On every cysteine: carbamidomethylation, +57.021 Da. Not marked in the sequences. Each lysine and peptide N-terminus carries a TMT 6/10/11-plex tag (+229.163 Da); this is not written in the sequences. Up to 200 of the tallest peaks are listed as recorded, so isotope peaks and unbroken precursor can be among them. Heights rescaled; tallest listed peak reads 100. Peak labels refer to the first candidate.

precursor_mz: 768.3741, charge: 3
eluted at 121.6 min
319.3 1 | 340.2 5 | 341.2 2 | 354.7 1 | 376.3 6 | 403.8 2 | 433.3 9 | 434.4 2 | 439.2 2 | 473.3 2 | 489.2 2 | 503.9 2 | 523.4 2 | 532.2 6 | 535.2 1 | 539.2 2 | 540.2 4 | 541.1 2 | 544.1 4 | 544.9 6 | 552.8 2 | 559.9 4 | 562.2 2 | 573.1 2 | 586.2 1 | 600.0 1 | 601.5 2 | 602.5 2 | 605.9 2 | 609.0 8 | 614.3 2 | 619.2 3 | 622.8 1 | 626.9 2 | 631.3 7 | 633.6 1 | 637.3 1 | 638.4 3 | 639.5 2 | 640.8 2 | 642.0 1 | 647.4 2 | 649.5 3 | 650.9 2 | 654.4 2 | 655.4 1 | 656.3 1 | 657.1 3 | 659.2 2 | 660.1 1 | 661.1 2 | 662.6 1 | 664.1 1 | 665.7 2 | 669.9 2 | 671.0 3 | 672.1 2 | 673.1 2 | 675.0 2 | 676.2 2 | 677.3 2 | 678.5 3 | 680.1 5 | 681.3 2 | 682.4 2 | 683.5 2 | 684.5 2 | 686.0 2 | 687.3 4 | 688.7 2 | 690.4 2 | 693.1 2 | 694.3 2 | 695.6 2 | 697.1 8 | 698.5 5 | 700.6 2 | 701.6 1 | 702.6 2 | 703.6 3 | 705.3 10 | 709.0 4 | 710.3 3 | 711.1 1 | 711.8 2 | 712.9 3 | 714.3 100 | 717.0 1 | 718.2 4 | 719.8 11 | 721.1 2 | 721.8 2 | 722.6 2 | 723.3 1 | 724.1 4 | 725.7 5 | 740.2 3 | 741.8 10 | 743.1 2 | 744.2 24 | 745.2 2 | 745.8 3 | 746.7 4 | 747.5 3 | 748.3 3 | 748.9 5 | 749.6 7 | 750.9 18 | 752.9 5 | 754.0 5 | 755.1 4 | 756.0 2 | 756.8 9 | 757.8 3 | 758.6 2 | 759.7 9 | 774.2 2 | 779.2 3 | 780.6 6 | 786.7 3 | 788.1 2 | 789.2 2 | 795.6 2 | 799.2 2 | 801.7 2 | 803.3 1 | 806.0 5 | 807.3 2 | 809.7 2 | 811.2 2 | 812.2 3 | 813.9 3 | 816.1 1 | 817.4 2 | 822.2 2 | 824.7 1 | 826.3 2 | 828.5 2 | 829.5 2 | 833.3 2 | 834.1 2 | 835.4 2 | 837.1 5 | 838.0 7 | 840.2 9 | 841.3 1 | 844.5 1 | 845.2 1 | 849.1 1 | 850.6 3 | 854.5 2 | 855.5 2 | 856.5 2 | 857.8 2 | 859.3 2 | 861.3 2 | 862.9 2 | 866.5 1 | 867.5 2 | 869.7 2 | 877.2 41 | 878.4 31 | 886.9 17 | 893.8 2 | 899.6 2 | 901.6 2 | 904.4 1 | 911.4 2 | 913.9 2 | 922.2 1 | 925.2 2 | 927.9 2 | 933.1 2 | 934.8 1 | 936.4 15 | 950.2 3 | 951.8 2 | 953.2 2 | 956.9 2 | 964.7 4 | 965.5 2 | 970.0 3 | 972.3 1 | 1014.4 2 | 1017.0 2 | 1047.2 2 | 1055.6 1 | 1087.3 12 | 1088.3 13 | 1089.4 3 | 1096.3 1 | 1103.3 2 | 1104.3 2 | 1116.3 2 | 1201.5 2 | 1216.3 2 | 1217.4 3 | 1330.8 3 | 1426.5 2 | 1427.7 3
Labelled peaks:
540.2,b4-H3PO4+
541.1,b4-H3PO4+ 13C
609.0,b10++
714.3,y12++ or b12++
748.3,y6+
779.2,b7-H3PO4+
877.2,y7+ or b7+
936.4,y17-H2O++
1087.3,y9+
1103.3,b9+
1104.3,b9+ 13C
1216.3,b10+
Leading candidate: SPGS(+79.97)PAAPELPIETELDDR
Conf.: fair, 65%
Also possible: S(+79.97)PGSPAAPELPIETELDDR - speculative, 20%; anything else - speculative, 15%
Protein: Partitioning defective 3 homolog (Pard3, Q99NH2); Organism: Mus musculus

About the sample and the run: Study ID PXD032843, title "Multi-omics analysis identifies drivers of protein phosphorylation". Derived from Mus musculus. The sample: strain: Collaborative Cross strains (mixed in multiplex); material: liver; treatment: fasted 6 hours; extract: Fe-NTA phosphopeptide enrichment; multiplexed samples: male and female mice of 58 Collaborative Cross strains plus pooled reference. Proteins were cut into peptides with trypsin. Acquired with CID fragmentation. Fragment masses are of low resolution, good to about 0.5 m/z.